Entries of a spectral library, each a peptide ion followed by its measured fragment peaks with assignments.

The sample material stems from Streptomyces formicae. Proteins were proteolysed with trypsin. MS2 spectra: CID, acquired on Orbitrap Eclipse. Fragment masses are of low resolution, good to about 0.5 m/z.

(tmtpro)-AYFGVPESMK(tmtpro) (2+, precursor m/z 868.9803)
{376.2, 14} "b1"; {451.3, 20} "y1";
{511.3, 11} "a2"; {522.4, 13};
{582.4, 11} "y2"; {631.3, 14};
{669.5, 10} "y3"; {686.4, 25} "b3";
{687.5, 13} "b3 iso1"; {688.3, 22};
{689.3, 9}; {743.5, 21} "b4";
{744.5, 9} "b4 iso1"; {748.3, 12};
{767.1, 13}; {808.9, 10};
{809.7, 12}; {815.6, 9};
{816.9, 30}; {820.5, 27};
{825.6, 18}; {828.9, 36};
{829.4, 22}; {833.7, 11};
{834.0, 15}; {834.4, 57};
{834.7, 36}; {839.0, 12};
{842.5, 77} "b5"; {843.5, 71};
{844.3, 9}; {844.8, 11};
{847.3, 12}; {851.3, 31};
{851.7, 22}; {854.8, 10};
{856.5, 16}; {856.8, 29};
{857.2, 36}; {860.6, 22};
{895.5, 77} "y5"; {896.6, 100};
{897.6, 10}; {929.5, 10};
{929.9, 19}; {948.5, 12};
{948.9, 13}; {975.0, 9};
{1051.6, 13} "y7"; {1052.5, 18};
{1068.5, 9} "b7"; {1069.5, 14};
{1150.1, 16}; {1150.6, 12};
{1152.5, 18}; {1199.7, 22};
{1362.8, 26}; {1576.9, 11};
{1577.8, 31}; {1579.8, 10};
{1580.8, 23}; {1581.8, 12};
{1582.8, 24}; {1583.9, 20}
P(correct): 99%

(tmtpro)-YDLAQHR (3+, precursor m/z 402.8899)
{175.1, 6} "y1"; {211.7, 3};
{212.1, 6}; {220.6, 3};
{238.6, 4}; {256.1, 19} "y4^2+";
{256.6, 4}; {292.1, 3};
{303.2, 6}; {303.8, 13};
{304.2, 8}; {312.2, 24} "y2";
{312.7, 76} "y5^2+"; {313.2, 21};
{316.7, 4}; {334.8, 3};
{335.1, 2}; {348.7, 4};
{352.8, 2}; {353.5, 3};
{359.2, 2}; {361.7, 2};
{362.1, 4}; {368.1, 5};
{370.2, 5} "y6^2+"; {376.9, 2};
{384.2, 7}; {384.9, 11};
{386.3, 3}; {386.9, 5};
{387.2, 3}; {388.2, 4};
{391.0, 7}; {392.1, 2};
{393.6, 4}; {394.3, 9};
{396.8, 17}; {397.3, 5};
{420.9, 4}; {423.3, 5} "y3-NH3";
{440.3, 56} "y3"; {441.2, 9} "y3 iso1";
{468.3, 10} "b1"; {494.2, 9} "y4-NH3";
{501.3, 3}; {501.7, 9};
{502.3, 9}; {502.8, 5};
{511.3, 42} "y4"; {512.3, 8} "y4 iso1";
{516.9, 6}; {523.7, 2};
{525.2, 3}; {525.8, 8};
{526.3, 4}; {526.8, 3};
{547.3, 4}; {582.4, 4};
{583.3, 100} "b2"; {584.3, 16} "b2 iso1";
{624.4, 3} "y5"; {696.5, 40} "b3";
{697.4, 10} "b3 iso1"; {767.4, 5} "b4"
P(correct): 99%

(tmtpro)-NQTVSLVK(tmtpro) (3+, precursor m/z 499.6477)
{201.1, 1}; {275.7, 2};
{314.1, 3}; {314.7, 1};
{315.6, 2}; {332.3, 3} "y3^2+";
{365.2, 12} "b4-H2O^2+"; {366.1, 1};
{374.3, 6} "b4^2+"; {375.7, 6} "y4^2+";
{388.3, 2}; {408.7, 12} "b5-H2O^2+";
{409.2, 2}; {415.5, 1};
{415.9, 1}; {417.7, 6} "b5^2+";
{450.5, 5}; {451.3, 62} "y1";
{452.3, 7} "y1 iso1"; {456.2, 1};
{459.5, 1}; {464.6, 8};
{465.2, 100} "b6-H2O^2+"; {465.7, 20};
{466.3, 1}; {473.2, 7};
{474.3, 35} "b6^2+"; {474.8, 10};
{475.3, 2}; {477.8, 1};
{478.7, 1}; {484.4, 1};
{488.6, 1}; {490.6, 2};
{514.7, 2}; {523.2, 2};
{523.8, 67} "b7^2+"; {524.3, 18};
{524.9, 2}; {549.4, 2};
{550.4, 63} "y2"; {551.4, 10} "y2 iso1";
{558.4, 1}; {621.5, 1};
{622.6, 2}; {622.9, 2};
{623.3, 1}; {626.9, 3};
{631.2, 1}; {648.3, 2};
{663.5, 1}; {716.4, 2};
{747.5, 6} "b4"; {750.6, 6} "y4";
{751.5, 1} "y4 iso1"; {816.5, 5} "b5-H2O";
{834.5, 4} "b5"; {835.5, 1} "b5 iso1";
{947.5, 2} "b6"
P(correct): 99%

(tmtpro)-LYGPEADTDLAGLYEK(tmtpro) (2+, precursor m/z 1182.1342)
{418.4, 41} "b1"; {419.3, 14} "b1 iso1";
{451.4, 33} "y1"; {580.4, 22} "y2";
{581.4, 57} "b2"; {582.3, 20} "b2 iso1";
{638.4, 33} "b3"; {639.4, 11} "b3 iso1";
{743.5, 55} "y3"; {744.5, 32} "y3 iso1";
{856.6, 17} "y4"; {864.5, 33} "b5";
{865.5, 21} "b5 iso1"; {913.6, 78} "y5";
{914.5, 45} "y5 iso1"; {935.6, 14} "b6";
{936.5, 16}; {974.0, 10};
{984.7, 38} "y6"; {985.6, 36};
{1030.5, 14}; {1050.5, 69} "b7";
{1051.5, 50} "b7 iso1"; {1068.2, 18};
{1097.7, 75} "y7"; {1098.7, 73};
{1141.6, 11}; {1147.3, 10};
{1151.7, 22} "b8"; {1152.6, 11} "b8 iso1";
{1164.5, 14}; {1212.8, 13} "y8";
{1213.8, 15}; {1266.6, 66} "b9";
{1267.6, 94}; {1268.6, 10};
{1313.8, 56} "y9"; {1314.7, 80};
{1315.6, 10}; {1379.8, 29} "b10";
{1380.8, 57}; {1428.7, 21} "y10";
{1429.8, 38}; {1450.8, 41} "b11";
{1451.8, 69}; {1452.8, 13};
{1499.7, 20} "y11"; {1500.8, 33};
{1501.8, 10}; {1507.8, 15} "b12";
{1508.8, 25}; {1593.8, 12};
{1620.7, 14}; {1621.2, 9};
{1621.8, 69}; {1725.9, 20} "y13";
{1726.9, 52}; {1782.9, 33} "y14";
{1784.0, 93} "b14"; {1784.9, 49} "b14 iso1";
{1914.0, 63}; {1915.0, 11};
{1946.0, 15} "y15"; {1947.0, 100}
P(correct): 99%

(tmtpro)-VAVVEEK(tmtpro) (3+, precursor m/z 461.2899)
{229.1, 10}; {237.2, 9};
{241.1, 8}; {254.2, 5};
{259.0, 16}; {272.2, 10};
{281.7, 22}; {290.7, 17} "y2^2+";
{291.2, 5}; {337.2, 52} "b4^2+";
{337.7, 12}; {341.5, 8};
{342.0, 6}; {346.2, 39};
{346.6, 9}; {350.9, 17};
{351.3, 23}; {355.2, 45} "y3^2+";
{355.7, 12}; {358.2, 12};
{376.2, 5} "a1"; {384.8, 7};
{388.4, 13}; {395.8, 8};
{399.8, 15}; {401.7, 87} "b5^2+";
{402.3, 22}; {404.7, 35} "y4^2+";
{405.3, 12}; {420.2, 8};
{420.7, 5}; {428.5, 33};
{429.0, 23}; {433.3, 8} "y1-H2O";
{443.3, 6}; {449.3, 6};
{451.3, 100} "y1"; {452.3, 21} "y1 iso1";
{466.3, 7} "b6^2+"; {469.2, 20};
{525.8, 9}; {526.3, 51};
{526.9, 16}; {533.7, 19};
{534.2, 8}; {546.8, 6};
{547.4, 6}; {555.7, 6};
{566.4, 13}; {571.0, 12};
{571.5, 38}; {574.4, 69} "b3";
{575.5, 12} "b3 iso1"; {580.4, 58} "y2";
{581.3, 8} "y2 iso1"; {583.7, 7};
{672.5, 6}; {673.5, 74} "b4";
{674.4, 16} "b4 iso1"; {691.4, 5} "y3-H2O";
{709.4, 19} "y3"; {710.3, 7} "y3 iso1";
{768.4, 5}; {802.5, 21} "b5"
P(correct): 98%